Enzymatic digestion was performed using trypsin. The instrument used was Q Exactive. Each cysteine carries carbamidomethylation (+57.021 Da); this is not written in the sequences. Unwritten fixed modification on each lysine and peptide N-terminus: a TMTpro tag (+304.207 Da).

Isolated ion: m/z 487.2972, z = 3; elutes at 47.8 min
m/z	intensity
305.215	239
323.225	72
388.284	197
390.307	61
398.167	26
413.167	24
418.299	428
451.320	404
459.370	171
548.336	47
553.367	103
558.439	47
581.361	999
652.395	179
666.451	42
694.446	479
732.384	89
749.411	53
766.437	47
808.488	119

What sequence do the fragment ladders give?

The uncharged mass of the precursor at m/z 487.2972 (3+) is 1458.870 Da.

y-ion ladder, read starting at the C-terminus, from H2O plus a proton (19.018):
y1 451.320: +432.302 = K(+304.21)
y3 652.395: +201.075 = a gap that may be N + S (this step gives no order)
y4 766.437: +114.042 = N
Delta (MH+ - last y): 693.44 = a stretch that the mass alone does not identify

b ladder as read from the N-terminus, with a proton (1.007) as the base:
b1 418.299: +417.292 = L/I with the terminal +304.21
b2 581.361: +163.062 = Y
b3 694.446: +113.085 = L/I
b4 808.488: +114.042 = N
From the last b ion to the whole peptide (MH+ - H2O): 633.38 = a stretch that the mass alone does not identify

So far the sequence reads LYLN[201.075]K, with masses in place of the unread parts. L is written for L/I.

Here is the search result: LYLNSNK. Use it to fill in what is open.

201.075: SN, 201.075 by calculation
Peptide mass: 1458.869 Da (calculated).

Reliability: confident
Assigned peaks:
581.361: b2
694.446: b3
418.299: b1
451.320: y1
305.215: tag ion
652.395: y3
808.488: b4
553.367: a2
390.307: a1
749.411: y4-NH3
548.336: y2-NH3
766.437: y4
666.451: a3